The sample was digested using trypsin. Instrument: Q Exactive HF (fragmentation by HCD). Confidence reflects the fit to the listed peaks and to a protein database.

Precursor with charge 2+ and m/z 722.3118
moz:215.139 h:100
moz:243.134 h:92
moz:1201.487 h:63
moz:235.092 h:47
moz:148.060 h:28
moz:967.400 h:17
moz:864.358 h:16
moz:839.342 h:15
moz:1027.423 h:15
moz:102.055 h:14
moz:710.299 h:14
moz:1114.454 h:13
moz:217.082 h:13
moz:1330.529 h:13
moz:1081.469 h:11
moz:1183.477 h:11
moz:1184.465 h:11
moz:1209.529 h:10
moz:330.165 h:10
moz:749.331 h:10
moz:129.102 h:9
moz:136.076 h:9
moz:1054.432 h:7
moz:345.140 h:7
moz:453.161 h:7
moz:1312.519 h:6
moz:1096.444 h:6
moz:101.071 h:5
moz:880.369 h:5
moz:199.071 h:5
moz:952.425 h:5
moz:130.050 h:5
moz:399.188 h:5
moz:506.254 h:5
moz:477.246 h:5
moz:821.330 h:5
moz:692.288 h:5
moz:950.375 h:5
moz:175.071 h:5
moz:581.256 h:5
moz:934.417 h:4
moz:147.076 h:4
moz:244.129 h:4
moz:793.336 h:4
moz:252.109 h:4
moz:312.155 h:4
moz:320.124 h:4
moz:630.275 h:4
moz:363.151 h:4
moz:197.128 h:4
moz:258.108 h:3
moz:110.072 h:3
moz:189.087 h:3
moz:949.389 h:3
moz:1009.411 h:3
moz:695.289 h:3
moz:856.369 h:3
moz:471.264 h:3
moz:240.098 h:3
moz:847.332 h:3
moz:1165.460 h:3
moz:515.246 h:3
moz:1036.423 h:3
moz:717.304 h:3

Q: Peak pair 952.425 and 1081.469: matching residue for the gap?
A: The gap equals 129.044 and corresponds to glutamate (E), which has a residue mass of 129.043.

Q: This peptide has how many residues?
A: Number of residues: 12.

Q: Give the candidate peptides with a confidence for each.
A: IESSYDKEEQSE [firm]

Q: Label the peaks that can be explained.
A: 148.060 y1; 235.092 y2; 363.151 y3; 749.331 y6; 864.358 y7; 1027.423 y8; 1114.454 y9; 1201.487 y10; 1330.529 y11; 243.134 b2; 330.165 b3; 695.289 b6; 952.425 b8; 1081.469 b9; 1209.529 b10; 130.050 y1-H2O; 217.082 y2-H2O; 345.140 y3-H2O; 847.332 y7-NH3; 1009.411 y8-H2O; 1096.444 y9-H2O; 1183.477 y10-H2O; 1184.465 y10-NH3; 1312.519 y11-H2O; 312.155 b3-H2O; 399.188 b4-H2O; 934.417 b8-H2O; 215.139 a2; 147.076 internal-SS-CO; 175.071 internal-SS; 240.098 internal-EQ-H2O; 244.129 internal-DK; 258.108 internal-EQ; 453.161 internal-SSYD; 515.246 internal-KEEQ; 101.071 immonium Q; 102.055 immonium E; 136.076 immonium Y

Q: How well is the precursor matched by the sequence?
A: Using the theoretical m/z of 722.3097, one obtains an error of +2.9 ppm.

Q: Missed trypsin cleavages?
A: Uncut after K7; total 1.

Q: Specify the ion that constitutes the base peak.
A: That peak, m/z 215.139, is a2: the first 2 residues (IE), charge 1+, minus CO.

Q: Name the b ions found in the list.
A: b2, b3, b6, b8, b9 and b10.